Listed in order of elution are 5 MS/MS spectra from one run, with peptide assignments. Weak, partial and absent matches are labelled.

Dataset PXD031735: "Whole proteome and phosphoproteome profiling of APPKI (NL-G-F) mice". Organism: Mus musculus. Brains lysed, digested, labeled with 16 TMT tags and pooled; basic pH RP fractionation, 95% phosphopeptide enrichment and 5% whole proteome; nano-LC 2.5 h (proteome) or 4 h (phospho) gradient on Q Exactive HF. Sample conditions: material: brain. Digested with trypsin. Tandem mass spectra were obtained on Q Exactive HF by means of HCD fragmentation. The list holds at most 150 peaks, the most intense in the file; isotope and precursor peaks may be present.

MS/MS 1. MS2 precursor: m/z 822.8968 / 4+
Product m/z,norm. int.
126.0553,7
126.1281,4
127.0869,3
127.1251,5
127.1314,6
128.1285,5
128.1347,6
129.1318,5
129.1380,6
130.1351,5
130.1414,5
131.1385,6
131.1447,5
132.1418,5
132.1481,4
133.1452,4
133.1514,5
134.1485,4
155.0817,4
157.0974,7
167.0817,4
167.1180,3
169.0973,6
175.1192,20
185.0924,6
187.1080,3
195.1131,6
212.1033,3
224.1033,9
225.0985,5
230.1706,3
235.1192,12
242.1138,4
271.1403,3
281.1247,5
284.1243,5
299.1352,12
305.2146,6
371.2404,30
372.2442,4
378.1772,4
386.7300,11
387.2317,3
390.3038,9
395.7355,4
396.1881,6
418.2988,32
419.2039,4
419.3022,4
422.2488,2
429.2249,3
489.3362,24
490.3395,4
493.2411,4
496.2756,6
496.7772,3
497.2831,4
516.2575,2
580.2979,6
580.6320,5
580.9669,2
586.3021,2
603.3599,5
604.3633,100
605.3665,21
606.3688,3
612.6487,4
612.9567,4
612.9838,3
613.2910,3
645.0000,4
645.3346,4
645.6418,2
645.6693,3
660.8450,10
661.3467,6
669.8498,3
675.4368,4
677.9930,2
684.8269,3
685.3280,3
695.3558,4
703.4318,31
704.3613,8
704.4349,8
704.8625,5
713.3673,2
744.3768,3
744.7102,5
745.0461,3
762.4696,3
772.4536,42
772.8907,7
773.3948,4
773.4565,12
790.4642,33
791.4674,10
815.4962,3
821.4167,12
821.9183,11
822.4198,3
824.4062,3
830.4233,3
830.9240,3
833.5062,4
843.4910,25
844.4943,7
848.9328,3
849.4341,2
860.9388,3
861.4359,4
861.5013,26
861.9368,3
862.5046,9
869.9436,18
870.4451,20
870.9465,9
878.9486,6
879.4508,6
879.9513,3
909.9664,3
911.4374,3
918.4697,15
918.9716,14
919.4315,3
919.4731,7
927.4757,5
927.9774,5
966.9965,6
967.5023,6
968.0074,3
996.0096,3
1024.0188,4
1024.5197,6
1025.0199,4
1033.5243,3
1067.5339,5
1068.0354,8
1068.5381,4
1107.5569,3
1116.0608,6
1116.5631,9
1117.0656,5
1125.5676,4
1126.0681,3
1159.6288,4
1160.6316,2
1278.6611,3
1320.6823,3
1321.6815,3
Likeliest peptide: [+304.2071]-LADVSAPS[+79.9663]GGPPPPHSPYSGPPSRGS[+79.9663]PVR via the M+1 peak (highly likely); else [+304.2071]-LADVSAPS[+79.9663]GGPPPPHSPYSGPPS[+79.9663]RGSPVR via the M+1 peak (less likely)
Positional isomers that this scan does not fully resolve.
Explained intensity: 62%
Peak assignments for the leading candidate:
- 126.1281: tag reporter
- 127.0869: GP-28 internal
- 127.1251: tag reporter
- 127.1314: tag reporter
- 128.1285: tag reporter
- 128.1347: tag reporter
- 129.1318: tag reporter
- 129.1380: tag reporter
- 130.1351: tag reporter
- 130.1414: tag reporter
- 131.1385: tag reporter
- 131.1447: tag reporter
- 132.1418: tag reporter
- 132.1481: tag reporter
- 133.1452: tag reporter
- 133.1514: tag reporter
- 134.1485: tag reporter
- 155.0817: GP internal
- 157.0974: SP-28 internal
- 167.0817: SP-18 internal
- 167.1180: PP-28 internal
- 169.0973: AP internal
- 175.1192: y1
- 185.0924: SP internal
- 187.1080: VS internal
- 195.1131: PP internal
- 212.1033: GGP internal
- 224.1033: SGP-18 internal
- 225.0985: HS internal
- 235.1192: PH internal
- 242.1138: SGP internal
- 305.2146: whole tag
- 371.2404: y3
- 372.2442: y3 iso1
- 390.3038: a1
- 418.2988: b1
- 419.2039: PPHS internal
- 419.3022: b1 iso1
- 429.2249: PPPH internal
- 489.3362: b2
- 490.3395: b2 iso1
- 496.2756: y10-98^2
- 496.7772: y10-98^2 iso1
- 516.2575: PPPHS internal
- 604.3633: b3
- 605.3665: b3 iso1
- 606.3688: b3 iso2
- 669.8498: y13-98^2
- 675.4368: a4
- 703.4318: b4
- 704.4349: b4 iso1
- 713.3673: y14-98^2
- 762.4696: a5
- 772.4536: b5-18
- 773.4565: b5-18 iso1
- 790.4642: b5
- 791.4674: b5 iso1
- 830.4233: y16-98^2
- 830.9240: y16-98^2 iso1
- 833.5062: a6
- 843.4910: b6-18
- 844.4943: b6-18 iso1
- 861.5013: b6
- 862.5046: b6 iso1
- 878.9486: y17-98^2
- 879.4508: y17-98^2 iso1
- 879.9513: y17-98^2 iso2
- 919.4315: y17-17^2
- 927.4757: y18-98^2
- 927.9774: y18-98^2 iso1

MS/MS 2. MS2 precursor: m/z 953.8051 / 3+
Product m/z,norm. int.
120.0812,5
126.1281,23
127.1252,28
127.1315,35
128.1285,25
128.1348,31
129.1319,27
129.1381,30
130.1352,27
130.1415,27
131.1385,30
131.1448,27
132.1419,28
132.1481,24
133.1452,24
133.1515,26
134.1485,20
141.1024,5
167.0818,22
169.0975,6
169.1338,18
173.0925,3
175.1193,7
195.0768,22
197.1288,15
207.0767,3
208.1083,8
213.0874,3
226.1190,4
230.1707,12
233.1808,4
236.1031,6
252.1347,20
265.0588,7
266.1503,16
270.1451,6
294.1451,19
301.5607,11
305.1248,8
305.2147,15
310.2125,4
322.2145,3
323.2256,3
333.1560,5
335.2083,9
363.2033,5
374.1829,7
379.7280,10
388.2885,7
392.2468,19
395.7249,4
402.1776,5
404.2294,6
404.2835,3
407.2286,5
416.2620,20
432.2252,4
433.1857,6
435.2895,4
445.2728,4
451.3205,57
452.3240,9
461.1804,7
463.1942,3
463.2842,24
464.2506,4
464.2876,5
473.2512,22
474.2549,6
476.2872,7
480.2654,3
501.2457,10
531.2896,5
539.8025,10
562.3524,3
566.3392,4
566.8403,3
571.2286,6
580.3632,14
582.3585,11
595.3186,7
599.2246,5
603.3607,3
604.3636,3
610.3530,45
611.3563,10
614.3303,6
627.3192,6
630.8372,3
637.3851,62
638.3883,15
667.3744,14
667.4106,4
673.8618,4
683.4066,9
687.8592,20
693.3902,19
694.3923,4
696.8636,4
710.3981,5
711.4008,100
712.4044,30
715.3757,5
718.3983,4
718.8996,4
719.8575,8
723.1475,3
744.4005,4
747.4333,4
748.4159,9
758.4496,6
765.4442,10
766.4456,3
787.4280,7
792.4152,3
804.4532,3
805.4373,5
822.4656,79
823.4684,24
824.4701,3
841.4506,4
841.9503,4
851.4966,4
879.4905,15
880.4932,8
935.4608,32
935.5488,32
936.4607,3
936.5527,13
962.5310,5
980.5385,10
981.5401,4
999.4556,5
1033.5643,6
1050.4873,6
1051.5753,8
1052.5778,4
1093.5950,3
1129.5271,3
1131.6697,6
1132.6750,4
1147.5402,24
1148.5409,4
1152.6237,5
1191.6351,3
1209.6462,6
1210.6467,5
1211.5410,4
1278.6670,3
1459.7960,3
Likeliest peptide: [+304.2071]-SAFTPATATGSS[+79.9663]PS[+79.9663]PVLGQGEK[+304.2071] via the M+1 peak (about even); else [+304.2071]-SAFTPATATGS[+79.9663]S[+79.9663]PSPVLGQGEK[+304.2071] via the M+1 peak (less likely); else [+304.2071]-SAFTPATATGS[+79.9663]SPS[+79.9663]PVLGQGEK[+304.2071] via the M+1 peak (less likely)
Positional isomers that this scan does not fully resolve.
Peak assignments for the leading candidate:
- 120.0812: imm F
- 126.1281: tag reporter
- 127.1252: tag reporter
- 127.1315: tag reporter
- 128.1285: tag reporter
- 128.1348: tag reporter
- 129.1319: tag reporter
- 129.1381: tag reporter
- 130.1352: tag reporter
- 130.1415: tag reporter
- 131.1385: tag reporter
- 131.1448: tag reporter
- 132.1419: tag reporter
- 132.1481: tag reporter
- 133.1452: tag reporter
- 133.1515: tag reporter
- 134.1485: tag reporter
- 141.1024: PA-28 internal
- 169.0975: PA internal
- 169.1338: PV-28 internal
- 173.0925: AT internal
- 197.1288: PV internal
- 252.1347: TPA-18 internal
- 265.0588: S[+79.9663]P internal
- 270.1451: TPA internal
- 305.2147: whole tag
- 310.2125: PVL internal
- 392.2468: b1
- 435.2895: a2
- 445.2728: b2-18
- 451.3205: y1
- 452.3240: y1 iso1
- 461.1804: PS[+79.9663]PV internal
- 463.2842: b2
- 464.2876: b2 iso1
- 562.3524: y2-18
- 566.3392: y8^2
- 566.8403: y8^2 iso1
- 580.3632: y2
- 582.3585: a3
- 610.3530: b3
- 611.3563: b3 iso1
- 637.3851: y3
- 638.3883: y3 iso1
- 683.4066: a4
- 693.3902: b4-18
- 694.3923: b4-18 iso1
- 711.4008: b4
- 712.4044: b4 iso1
- 747.4333: y4-18
- 748.4159: y4-17
- 765.4442: y4
- 766.4456: y4 iso1
- 804.4532: y5-18
- 805.4373: y5-17
- 822.4656: y5
- 823.4684: y5 iso1
- 824.4701: y5 iso2
- 851.4966: a6
- 879.4905: b6
- 880.4932: b6 iso1
- 935.5488: y6
- 936.5527: y6 iso1
- 962.5310: b7-18
- 980.5385: b7
- 981.5401: b7 iso1
- 1033.5643: b8-18
- 1051.5753: b8
- 1052.5778: b8 iso1
- 1131.6697: y8
- 1132.6750: y8 iso1
- 1152.6237: b9
- 1191.6351: b10-18
- 1209.6462: b10
- 1210.6467: b10 iso1
- 1278.6670: b11-18

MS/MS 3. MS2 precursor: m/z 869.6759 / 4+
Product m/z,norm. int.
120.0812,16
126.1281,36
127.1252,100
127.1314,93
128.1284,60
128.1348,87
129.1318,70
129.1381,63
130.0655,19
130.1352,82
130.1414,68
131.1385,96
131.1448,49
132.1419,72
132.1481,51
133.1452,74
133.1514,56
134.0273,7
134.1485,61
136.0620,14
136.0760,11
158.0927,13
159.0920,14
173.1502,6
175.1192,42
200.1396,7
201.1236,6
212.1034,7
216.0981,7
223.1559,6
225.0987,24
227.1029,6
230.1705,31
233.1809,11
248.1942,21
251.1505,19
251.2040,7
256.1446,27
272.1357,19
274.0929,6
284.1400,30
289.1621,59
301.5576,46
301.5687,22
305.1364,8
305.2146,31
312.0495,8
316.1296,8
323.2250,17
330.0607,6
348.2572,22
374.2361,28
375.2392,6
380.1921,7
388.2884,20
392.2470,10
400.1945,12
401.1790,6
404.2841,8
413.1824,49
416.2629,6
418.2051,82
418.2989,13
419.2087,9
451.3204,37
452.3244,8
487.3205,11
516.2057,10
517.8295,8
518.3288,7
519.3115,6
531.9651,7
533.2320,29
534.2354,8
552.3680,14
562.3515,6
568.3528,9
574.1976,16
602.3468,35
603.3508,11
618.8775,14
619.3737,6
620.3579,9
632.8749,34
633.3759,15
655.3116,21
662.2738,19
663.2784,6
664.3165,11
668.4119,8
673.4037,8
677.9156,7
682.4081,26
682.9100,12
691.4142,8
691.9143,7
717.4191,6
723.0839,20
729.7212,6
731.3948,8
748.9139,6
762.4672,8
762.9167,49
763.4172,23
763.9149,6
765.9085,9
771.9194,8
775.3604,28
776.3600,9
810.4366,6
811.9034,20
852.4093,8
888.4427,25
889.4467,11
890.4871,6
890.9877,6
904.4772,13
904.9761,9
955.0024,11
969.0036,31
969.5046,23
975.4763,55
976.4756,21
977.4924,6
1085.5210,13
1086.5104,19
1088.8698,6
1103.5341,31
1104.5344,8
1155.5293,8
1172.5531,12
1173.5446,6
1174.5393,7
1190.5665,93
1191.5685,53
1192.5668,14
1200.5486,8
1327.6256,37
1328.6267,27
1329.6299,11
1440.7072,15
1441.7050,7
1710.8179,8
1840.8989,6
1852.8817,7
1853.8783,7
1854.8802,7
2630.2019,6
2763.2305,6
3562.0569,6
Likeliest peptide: [+304.2071]-S[+79.9663]IDK[+304.2071]TEVC[+58.0055]PWEIHSQSLLEDENR via the M+1 peak (highly likely)
Peak assignments:
- 126.1281: tag reporter
- 127.1252: tag reporter
- 127.1314: tag reporter
- 128.1284: tag reporter
- 128.1348: tag reporter
- 129.1318: tag reporter
- 129.1381: tag reporter
- 130.1352: tag reporter
- 130.1414: tag reporter
- 131.1385: tag reporter
- 131.1448: tag reporter
- 132.1419: tag reporter
- 132.1481: tag reporter
- 133.1452: tag reporter
- 133.1514: tag reporter
- 134.1485: tag reporter
- 158.0927: y1-17
- 159.0920: imm W
- 175.1192: y1
- 201.1236: SL internal
- 216.0981: SQ internal
- 223.1559: IH-28 internal
- 225.0987: HS internal
- 251.1505: IH internal
- 256.1446: PW-28 internal
- 272.1357: y2-17
- 284.1400: PW internal
- 289.1621: y2
- 305.2146: whole tag
- 316.1296: WE internal
- 380.1921: EIH internal
- 400.1945: y3-18
- 401.1790: y3-17
- 413.1824: PWE internal
- 418.2051: y3
- 419.2087: y3 iso1
- 487.3205: b2-98
- 516.2057: y4-17
- 517.8295: b4-98^2
- 518.3288: b4-98^2 iso1
- 533.2320: y4
- 534.2354: y4 iso1
- 568.3528: b5-98^2
- 574.1976: C[+58.0055]PWE internal
- 602.3468: b3-98
- 603.3508: b3-98 iso1
- 632.8749: b6-98^2
- 633.3759: b6-98^2 iso1
- 655.3116: y11-18^2
- 662.2738: y5
- 663.2784: y5 iso1
- 664.3165: y11^2
- 682.4081: b7-98^2
- 682.9100: b7-98^2 iso1
- 731.3948: b7^2
- 762.4672: IDK[+304.2071]T internal
- 762.9167: b8-98^2
- 763.4172: b8-98^2 iso1
- 763.9149: b8-98^2 iso2
- 775.3604: y6
- 776.3600: y6 iso1
- 811.9034: b8^2
- 888.4427: y7
- 889.4467: y7 iso1
- 904.4772: b10-98^2
- 904.9761: b10-98^2 iso1
- 969.0036: b11-98^2
- 969.5046: b11-98^2 iso1
- 975.4763: y8
- 976.4756: y8 iso1
- 1085.5210: y9-18
- 1086.5104: y9-17
- 1103.5341: y9
- 1104.5344: y9 iso1
- 1172.5531: y10-18
- 1190.5665: y10
- 1191.5685: y10 iso1
- 1192.5668: y10 iso2
- 1327.6256: y11
- 1328.6267: y11 iso1
- 1329.6299: y11 iso2
- 1440.7072: y12
- 1441.7050: y12 iso1
- 1852.8817: y15
- 1853.8783: y15 iso1
- 1854.8802: y15 iso2

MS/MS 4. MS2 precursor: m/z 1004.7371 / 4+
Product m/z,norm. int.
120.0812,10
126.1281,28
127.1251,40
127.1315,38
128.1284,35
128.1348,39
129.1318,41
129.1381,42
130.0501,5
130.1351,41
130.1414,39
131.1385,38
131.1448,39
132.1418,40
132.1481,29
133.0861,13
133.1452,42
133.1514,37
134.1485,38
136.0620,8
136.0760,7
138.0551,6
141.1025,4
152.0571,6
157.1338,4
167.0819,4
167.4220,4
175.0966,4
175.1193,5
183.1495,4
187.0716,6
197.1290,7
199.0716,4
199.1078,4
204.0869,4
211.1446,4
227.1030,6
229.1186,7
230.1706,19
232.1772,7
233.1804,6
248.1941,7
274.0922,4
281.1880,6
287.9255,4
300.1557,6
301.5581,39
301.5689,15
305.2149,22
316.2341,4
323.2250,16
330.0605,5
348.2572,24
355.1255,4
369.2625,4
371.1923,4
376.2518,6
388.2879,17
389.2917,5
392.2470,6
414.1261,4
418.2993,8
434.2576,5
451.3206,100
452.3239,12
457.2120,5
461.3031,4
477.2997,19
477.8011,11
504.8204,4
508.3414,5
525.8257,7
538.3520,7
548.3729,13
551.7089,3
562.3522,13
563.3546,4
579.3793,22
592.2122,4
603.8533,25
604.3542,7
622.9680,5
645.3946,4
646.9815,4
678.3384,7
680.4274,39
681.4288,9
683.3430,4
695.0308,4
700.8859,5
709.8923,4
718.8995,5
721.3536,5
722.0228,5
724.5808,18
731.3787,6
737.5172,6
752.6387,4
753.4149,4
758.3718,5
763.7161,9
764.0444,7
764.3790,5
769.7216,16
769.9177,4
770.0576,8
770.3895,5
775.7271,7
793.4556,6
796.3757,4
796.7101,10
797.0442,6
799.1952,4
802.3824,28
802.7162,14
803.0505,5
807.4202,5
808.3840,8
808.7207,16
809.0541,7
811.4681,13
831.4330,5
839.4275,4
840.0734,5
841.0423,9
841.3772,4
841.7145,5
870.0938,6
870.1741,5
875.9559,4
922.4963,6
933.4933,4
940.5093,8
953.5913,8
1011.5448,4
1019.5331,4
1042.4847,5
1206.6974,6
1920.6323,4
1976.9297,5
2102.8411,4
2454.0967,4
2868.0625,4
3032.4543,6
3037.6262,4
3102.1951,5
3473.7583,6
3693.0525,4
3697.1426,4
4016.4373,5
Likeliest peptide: [+304.2071]-K[+304.2071]SEPSS[+79.9663]PDHGS[+79.9663]SAIEQDLAALDAEMTQK[+304.2071] via the M+1 peak (about even); else [+304.2071]-K[+304.2071]SEPSS[+79.9663]PDHGSS[+79.9663]AIEQDLAALDAEMTQK[+304.2071] via the M+1 peak (less likely); else [+304.2071]-K[+304.2071]SEPS[+79.9663]SPDHGS[+79.9663]SAIEQDLAALDAEMTQK[+304.2071] via the M+1 peak (less likely); else [+304.2071]-K[+304.2071]SEPS[+79.9663]SPDHGSS[+79.9663]AIEQDLAALDAEMTQK[+304.2071] via the M+1 peak (less likely)
Positional isomers that this scan does not fully resolve.
Peak assignments for the leading candidate:
- 126.1281: tag reporter
- 127.1251: tag reporter
- 127.1315: tag reporter
- 128.1284: tag reporter
- 128.1348: tag reporter
- 129.1318: tag reporter
- 129.1381: tag reporter
- 130.1351: tag reporter
- 130.1414: tag reporter
- 131.1385: tag reporter
- 131.1448: tag reporter
- 132.1418: tag reporter
- 132.1481: tag reporter
- 133.1452: tag reporter
- 133.1514: tag reporter
- 134.1485: tag reporter
- 300.1557: DLA internal
- 305.2149: whole tag
- 369.2625: b1^2
- 371.1923: IEQ internal
- 451.3206: y1
- 452.3239: y1 iso1
- 477.2997: b3^2
- 477.8011: b3^2 iso1
- 525.8257: b4^2
- 562.3522: y2-17
- 563.3546: y2-17 iso1
- 579.3793: y2
- 603.8533: b6-98^2
- 604.3542: b6-98^2 iso1
- 680.4274: y3
- 681.4288: y3 iso1
- 709.8923: b8-98^2
- 737.5172: b1
- 793.4556: y4-18
- 811.4681: y4
- 841.0423: b17^3
- 841.3772: b17^3 iso1
- 841.7145: b17^3 iso2
- 922.4963: y5-18
- 940.5093: y5
- 953.5913: b3
- 1011.5448: y6
- 1206.6974: b6-98

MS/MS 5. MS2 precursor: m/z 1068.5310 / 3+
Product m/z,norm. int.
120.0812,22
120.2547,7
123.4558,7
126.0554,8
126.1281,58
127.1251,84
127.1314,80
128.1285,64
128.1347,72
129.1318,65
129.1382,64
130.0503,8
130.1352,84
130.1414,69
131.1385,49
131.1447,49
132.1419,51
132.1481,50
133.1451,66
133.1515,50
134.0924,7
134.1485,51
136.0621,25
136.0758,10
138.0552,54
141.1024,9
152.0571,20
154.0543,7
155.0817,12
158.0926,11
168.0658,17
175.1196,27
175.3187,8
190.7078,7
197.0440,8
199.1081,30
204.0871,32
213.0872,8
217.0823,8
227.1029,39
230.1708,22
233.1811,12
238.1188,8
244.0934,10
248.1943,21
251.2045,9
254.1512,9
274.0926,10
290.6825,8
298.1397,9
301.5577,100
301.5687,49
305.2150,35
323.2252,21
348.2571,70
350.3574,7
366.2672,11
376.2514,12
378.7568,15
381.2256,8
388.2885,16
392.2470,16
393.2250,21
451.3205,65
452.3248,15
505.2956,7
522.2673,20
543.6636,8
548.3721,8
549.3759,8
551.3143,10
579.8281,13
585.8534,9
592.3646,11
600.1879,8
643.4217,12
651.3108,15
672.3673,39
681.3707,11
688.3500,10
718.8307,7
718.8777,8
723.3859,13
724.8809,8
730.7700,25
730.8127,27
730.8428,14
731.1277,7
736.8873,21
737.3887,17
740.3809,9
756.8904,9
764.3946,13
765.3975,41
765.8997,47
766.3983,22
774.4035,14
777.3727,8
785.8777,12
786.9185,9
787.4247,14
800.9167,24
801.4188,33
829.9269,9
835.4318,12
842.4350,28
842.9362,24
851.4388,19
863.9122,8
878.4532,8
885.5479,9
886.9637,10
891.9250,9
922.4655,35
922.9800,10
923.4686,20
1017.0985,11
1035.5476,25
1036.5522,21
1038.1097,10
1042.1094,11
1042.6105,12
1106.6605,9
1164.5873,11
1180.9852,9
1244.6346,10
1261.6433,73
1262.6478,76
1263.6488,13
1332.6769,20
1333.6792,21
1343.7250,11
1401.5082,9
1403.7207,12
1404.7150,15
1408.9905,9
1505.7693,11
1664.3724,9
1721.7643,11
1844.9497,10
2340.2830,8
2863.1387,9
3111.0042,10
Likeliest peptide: [+304.2071]-RLS[+79.9663]LESEGANEGATAAPELSALEEAFR via the M+1 peak (highly likely)
Explained intensity: 59%
Peak assignments:
- 120.0812: imm F
- 126.1281: tag reporter
- 127.1251: tag reporter
- 127.1314: tag reporter
- 128.1285: tag reporter
- 128.1347: tag reporter
- 129.1318: tag reporter
- 129.1382: tag reporter
- 130.1352: tag reporter
- 130.1414: tag reporter
- 131.1385: tag reporter
- 131.1447: tag reporter
- 132.1419: tag reporter
- 132.1481: tag reporter
- 133.1451: tag reporter
- 133.1515: tag reporter
- 134.1485: tag reporter
- 158.0926: y1-17
- 175.1196: y1
- 298.1397: APE internal
- 305.2150: whole tag
- 378.7568: b4-98^2
- 393.2250: y3
- 522.2673: y4
- 551.3143: b7-98^2
- 579.8281: b8-98^2
- 643.4217: b3-98
- 651.3108: y5
- 672.3673: b10-98^2
- 723.3859: b3-18
- 736.8873: b11-98^2
- 737.3887: b11-98^2 iso1
- 764.3946: y6
- 765.3975: b12-98^2
- 765.8997: b12-98^2 iso1
- 766.3983: b12-98^2 iso2
- 785.8777: b11^2
- 800.9167: b13-98^2
- 801.4188: b13-98^2 iso1
- 835.4318: y7
- 851.4388: b14-98^2
- 885.5479: b5-98
- 886.9637: b15-98^2
- 922.4655: y8
- 923.4686: y8 iso1
- 1035.5476: y9
- 1036.5522: y9 iso1
- 1164.5873: y10
- 1261.6433: y11
- 1262.6478: y11 iso1
- 1263.6488: y11 iso2
- 1332.6769: y12
- 1333.6792: y12 iso1
- 1343.7250: b10-98
- 1403.7207: y13
- 1404.7150: y13 iso1